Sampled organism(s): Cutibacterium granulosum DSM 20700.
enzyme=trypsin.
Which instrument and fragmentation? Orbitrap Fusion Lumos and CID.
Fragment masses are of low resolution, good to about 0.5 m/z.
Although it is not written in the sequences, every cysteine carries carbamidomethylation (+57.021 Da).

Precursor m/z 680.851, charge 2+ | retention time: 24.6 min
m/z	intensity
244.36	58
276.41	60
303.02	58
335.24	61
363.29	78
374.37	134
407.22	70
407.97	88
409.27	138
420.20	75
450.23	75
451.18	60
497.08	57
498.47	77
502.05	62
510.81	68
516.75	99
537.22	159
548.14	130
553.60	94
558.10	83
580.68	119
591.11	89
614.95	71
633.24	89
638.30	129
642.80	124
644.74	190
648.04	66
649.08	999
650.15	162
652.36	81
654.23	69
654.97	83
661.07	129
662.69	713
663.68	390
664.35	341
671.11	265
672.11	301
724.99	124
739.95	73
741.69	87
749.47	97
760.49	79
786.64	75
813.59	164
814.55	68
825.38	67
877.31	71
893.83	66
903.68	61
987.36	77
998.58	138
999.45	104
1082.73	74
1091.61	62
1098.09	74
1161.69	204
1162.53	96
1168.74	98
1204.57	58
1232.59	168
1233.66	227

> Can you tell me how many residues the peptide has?
Its length is 13 residues.

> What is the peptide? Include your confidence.
  KAYGGAYIVM(ox)GSK - 99%

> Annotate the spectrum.
335.24 a3, 363.29 b3, 407.22 y7++, 537.22 y5, 548.14 b6, 633.24 y6-NH3, 672.11 p-H2O++, 813.59 y7, 814.55 y7 13C, 998.58 y10, 999.45 y10 13C, 1161.69 y11, 1162.53 y11 13C, 1232.59 y12

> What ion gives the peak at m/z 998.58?
m/z 998.58 is identified as y10, representing the last 10 residues (GGAYIVMGSK), charge 1+.

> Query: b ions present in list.
b3 and b6.